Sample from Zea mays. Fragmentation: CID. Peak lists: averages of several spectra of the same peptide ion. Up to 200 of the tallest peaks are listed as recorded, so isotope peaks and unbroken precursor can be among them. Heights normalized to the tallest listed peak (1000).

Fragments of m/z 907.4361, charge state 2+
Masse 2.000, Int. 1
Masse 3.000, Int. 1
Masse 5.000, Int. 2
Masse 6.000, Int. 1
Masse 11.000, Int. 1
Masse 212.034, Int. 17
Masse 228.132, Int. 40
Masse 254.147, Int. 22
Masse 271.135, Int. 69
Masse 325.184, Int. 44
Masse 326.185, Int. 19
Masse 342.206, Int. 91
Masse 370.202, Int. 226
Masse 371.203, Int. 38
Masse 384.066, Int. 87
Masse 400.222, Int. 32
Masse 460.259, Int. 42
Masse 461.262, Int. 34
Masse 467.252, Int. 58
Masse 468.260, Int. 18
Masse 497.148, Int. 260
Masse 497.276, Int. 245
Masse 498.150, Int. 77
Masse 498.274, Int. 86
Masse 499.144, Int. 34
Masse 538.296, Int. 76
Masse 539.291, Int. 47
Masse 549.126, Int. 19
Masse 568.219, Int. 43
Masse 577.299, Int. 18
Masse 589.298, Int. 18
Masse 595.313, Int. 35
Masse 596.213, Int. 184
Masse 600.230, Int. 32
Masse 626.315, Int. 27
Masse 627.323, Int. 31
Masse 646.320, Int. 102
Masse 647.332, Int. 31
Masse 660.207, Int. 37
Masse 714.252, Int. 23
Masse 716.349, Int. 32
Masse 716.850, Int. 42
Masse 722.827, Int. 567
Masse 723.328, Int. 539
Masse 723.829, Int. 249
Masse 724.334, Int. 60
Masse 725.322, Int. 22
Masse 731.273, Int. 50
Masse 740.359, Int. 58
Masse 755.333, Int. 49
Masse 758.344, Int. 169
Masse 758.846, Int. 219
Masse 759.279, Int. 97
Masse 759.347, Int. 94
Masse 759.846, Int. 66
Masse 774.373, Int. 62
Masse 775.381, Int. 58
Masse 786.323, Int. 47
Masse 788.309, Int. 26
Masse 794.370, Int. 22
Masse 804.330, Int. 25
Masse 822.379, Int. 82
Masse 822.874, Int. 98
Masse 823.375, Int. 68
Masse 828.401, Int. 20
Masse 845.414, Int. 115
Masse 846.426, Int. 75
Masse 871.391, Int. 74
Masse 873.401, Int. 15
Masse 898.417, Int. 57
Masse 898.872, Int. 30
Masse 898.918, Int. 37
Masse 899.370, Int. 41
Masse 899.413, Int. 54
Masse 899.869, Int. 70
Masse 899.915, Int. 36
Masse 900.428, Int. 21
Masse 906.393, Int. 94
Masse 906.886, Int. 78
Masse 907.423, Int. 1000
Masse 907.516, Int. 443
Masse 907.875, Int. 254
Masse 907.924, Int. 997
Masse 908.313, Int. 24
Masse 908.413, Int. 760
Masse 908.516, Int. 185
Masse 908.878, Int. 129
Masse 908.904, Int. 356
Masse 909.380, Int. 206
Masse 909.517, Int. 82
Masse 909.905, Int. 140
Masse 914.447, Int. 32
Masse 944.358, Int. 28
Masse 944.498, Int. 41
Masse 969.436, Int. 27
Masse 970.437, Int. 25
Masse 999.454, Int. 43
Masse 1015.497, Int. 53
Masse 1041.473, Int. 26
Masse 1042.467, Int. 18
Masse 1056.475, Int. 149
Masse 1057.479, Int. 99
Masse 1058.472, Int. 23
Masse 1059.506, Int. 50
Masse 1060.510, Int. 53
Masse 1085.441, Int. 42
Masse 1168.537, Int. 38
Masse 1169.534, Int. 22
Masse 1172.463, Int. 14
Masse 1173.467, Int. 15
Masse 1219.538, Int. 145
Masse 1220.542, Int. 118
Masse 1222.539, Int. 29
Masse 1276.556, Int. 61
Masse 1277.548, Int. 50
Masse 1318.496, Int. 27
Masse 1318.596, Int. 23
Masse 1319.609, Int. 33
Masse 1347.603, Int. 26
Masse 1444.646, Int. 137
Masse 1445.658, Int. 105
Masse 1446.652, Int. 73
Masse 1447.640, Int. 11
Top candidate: AVGAAPAGC(cam)DVAQGEWVR, probability 0.99
PTMs: carbamidomethylation on C9
Bonds covered: 14 of 17
Order taken from the database: A1-V2, W16-R18
Interpreted peaks: 460.259 y3; 589.298 y4; 646.320 y5; 774.373 y6; 845.414 y7; 944.498 y8; 1059.506 y9; 1219.538 y10; 1276.556 y11; 1347.603 y12; 1444.646 y13; 722.827 y13++; 758.344 y14++; 822.379 y16++; 228.132 b3; 370.202 b5; 467.252 b6; 538.296 b7; 595.313 b8; 755.333 b9; 969.436 b11; 1168.537 b13; 828.401 y7-NH3; 1041.473 y9-H2O; 577.299 b8-H2O; 342.206 a5; 898.417 prec-H2O++; 907.423 prec++; 600.230 int PAGC(cam)DV; 371.203 b5 iso1; 468.260 b6 iso1; 539.291 b7 iso1; 647.332 y5 iso1; 723.328 y13++ iso1; 723.829 y13++ iso2; 724.334 y13++ iso3; 758.846 y14++ iso1; 759.347 y14++ iso2; 759.846 y14++ iso3; 775.381 y6 iso1; 822.874 y16++ iso1; 823.375 y16++ iso2; 846.426 y7 iso1; 898.918 prec-H2O++ iso1; 899.413 prec-H2O++ iso2; 899.915 prec-H2O++ iso3; 907.924 prec++ iso1; 908.413 prec++ iso2; 908.904 prec++ iso3; 970.437 b11 iso1; 1042.467 y9-H2O iso1; 1060.510 y9 iso1; 1169.534 b13 iso1; 1220.542 y10 iso1; 1277.548 y11 iso1; 1445.658 y13 iso1; 1446.652 y13 iso2; 1447.640 y13 iso3